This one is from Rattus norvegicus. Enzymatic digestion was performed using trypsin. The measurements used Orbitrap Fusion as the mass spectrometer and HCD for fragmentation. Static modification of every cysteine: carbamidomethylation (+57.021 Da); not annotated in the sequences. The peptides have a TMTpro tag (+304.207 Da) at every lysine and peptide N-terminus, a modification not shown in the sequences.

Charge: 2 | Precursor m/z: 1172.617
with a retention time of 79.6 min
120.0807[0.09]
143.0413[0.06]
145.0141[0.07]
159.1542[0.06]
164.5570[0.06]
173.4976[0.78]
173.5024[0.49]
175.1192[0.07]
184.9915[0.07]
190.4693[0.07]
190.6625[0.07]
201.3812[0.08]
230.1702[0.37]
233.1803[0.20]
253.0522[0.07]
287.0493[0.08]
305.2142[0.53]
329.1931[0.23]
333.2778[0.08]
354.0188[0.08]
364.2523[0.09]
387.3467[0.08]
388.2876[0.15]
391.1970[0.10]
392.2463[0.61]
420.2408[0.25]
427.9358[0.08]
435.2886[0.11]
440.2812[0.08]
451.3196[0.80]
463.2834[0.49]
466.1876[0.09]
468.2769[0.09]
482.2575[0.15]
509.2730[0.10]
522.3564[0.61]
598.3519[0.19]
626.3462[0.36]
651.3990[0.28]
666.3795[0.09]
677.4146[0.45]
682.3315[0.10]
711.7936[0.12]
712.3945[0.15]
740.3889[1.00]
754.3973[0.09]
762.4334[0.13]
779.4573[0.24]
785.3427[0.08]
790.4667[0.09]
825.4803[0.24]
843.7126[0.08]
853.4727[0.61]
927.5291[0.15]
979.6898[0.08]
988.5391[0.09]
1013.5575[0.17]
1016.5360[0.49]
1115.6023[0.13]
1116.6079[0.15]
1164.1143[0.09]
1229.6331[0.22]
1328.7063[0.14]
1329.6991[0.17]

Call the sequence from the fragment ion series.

The precursor has m/z 1172.617 and charge 2+, which gives a neutral mass of 2343.219 Da.

y series (read from the C-terminus; start 19.018, water plus a proton):
y1 451.3196: +432.3018 = K(+304.21)
y2 522.3564: +71.0368 = A
y3 651.3990: +129.0426 = E
y4 779.4573: +128.0583 = Q
y6 1013.5575: +234.1002 = a gap, perhaps A + Y, or F + S, or H + P
y8 1229.6331: +216.0756 = a gap, perhaps D + T, or E + S
y9 1328.7063: +99.0732 = V
Taking the last y ion from MH+ leaves 1015.52 = residues left unassigned

b series, read from the N-terminus, starting from a proton (1.007):
b1 392.2463: +391.2390 = S with the terminal +304.21
b2 463.2834: +71.0371 = A
b3 626.3462: +163.0628 = Y
b4 740.3889: +114.0427 = N
b5 853.4727: +113.0838 = L/I
b6 1016.5360: +163.0633 = Y
b7 1115.6023: +99.0663 = V

The steps fix SAYNLYV(216.0756 Da)(234.1002 Da)QEAK, where a mass stands for residues that they leave open. I and L are not distinguished.

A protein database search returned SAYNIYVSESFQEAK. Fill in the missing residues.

216.0756 = SE (calculated 216.075)
234.1002 = SF (calculated 234.100)
Calculated mass 2343.224 Da; observed 2343.219 Da.

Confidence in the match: high
Assigned peaks: 451.3196 = y1 +K; 522.3564 = y2 +A; 651.3990 = y3 +E; 779.4573 = y4 +Q; 1013.5575 = y6 +SF; 1229.6331 = y8 +SE; 1328.7063 = y9 +V; 392.2463 = b1 +S; 463.2834 = b2 +A; 626.3462 = b3 +Y; 740.3889 = b4 +N; 853.4727 = b5 +I; 1016.5360 = b6 +Y; 1115.6023 = b7 +V; 762.4334 = y4-NH3; 364.2523 = a1; 435.2886 = a2; 598.3519 = a3; 712.3945 = a4; 825.4803 = a5; 988.5391 = a6; 1164.1143 = p-NH3 2+; 391.1970 = int(YNI); 120.0807 = Imm-F; 305.2142 = tag ion; 1116.6079 = b7 isotope; 1329.6991 = y9 isotope